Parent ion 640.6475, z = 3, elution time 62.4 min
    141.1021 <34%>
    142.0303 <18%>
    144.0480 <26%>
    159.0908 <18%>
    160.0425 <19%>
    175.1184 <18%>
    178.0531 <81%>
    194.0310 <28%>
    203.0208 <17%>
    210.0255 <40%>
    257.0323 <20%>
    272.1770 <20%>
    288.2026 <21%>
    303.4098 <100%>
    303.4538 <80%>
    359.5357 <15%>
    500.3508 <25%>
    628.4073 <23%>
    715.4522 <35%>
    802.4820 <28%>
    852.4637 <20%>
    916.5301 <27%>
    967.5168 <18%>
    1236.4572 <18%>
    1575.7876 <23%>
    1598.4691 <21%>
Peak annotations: y1 = 175.1184; y2 = 288.2026; y4 = 500.3508; y5 = 628.4073; y6 = 715.4522; y7 = 802.4820; y8 = 916.5301; a2 = 272.1770; imm W = 159.0908
Interpretation: IWDMSDANANSSQLVLR - 90%
Modified residues: none | Elemental formula: C81H130N24O28S | Calculated monoisotopic mass: 1918.9207 Da | Error: -0.0 ppm | Matched intensity: 27% | Bond coverage: 7 of 16 | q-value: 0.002 | Species: Drosophila virilis | Neutral mass: 1918.921 Da

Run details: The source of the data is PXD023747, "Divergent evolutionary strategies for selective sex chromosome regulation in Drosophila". The biological material was derived from Drosophila virilis. Sample details: treatment: FLAG-only control pull-down; extract: anti-FLAG affinity purification, on-bead tryptic digest. The digestion used trypsin. Fragment spectra were generated by HCD and measured on Q Exactive HF.